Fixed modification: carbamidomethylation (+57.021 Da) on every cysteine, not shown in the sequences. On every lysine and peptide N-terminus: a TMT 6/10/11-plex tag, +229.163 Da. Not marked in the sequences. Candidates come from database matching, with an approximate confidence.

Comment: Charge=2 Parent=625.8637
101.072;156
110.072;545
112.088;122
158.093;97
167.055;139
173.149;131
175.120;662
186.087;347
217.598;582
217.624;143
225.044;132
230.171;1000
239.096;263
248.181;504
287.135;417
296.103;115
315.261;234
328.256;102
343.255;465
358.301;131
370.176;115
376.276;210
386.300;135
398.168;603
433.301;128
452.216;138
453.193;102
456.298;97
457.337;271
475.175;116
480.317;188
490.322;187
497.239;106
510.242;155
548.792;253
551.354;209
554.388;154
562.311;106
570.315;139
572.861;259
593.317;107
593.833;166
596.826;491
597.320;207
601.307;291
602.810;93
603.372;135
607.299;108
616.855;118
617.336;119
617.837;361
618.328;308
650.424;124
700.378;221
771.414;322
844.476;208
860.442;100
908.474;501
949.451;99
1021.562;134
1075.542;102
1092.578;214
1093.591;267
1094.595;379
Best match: LHAVGGPGSAR, probability 75%; or LHASNQVPR, probability 20%
Observed mass: 1249.713 Da
Annotation for the leading candidate: 175.120 [y1]; 601.307 [y7]; 700.378 [y8]; 771.414 [y9]; 908.474 [y10]; 343.255 [b1]; 480.317 [b2]; 551.354 [b3]; 650.424 [b4]; 158.093 [y1-NH3]; 315.261 [a1]; 616.855 [p-H2O 2+]; 110.072 [imm H]; 112.088 [imm R-NH3]; 230.171 [intact tag]

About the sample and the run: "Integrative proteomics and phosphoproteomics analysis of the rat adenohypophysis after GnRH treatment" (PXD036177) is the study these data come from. Organism of origin: Rattus norvegicus. Enzyme used for proteolysis: trypsin. MS/MS on Q Exactive HF, fragmentation by HCD.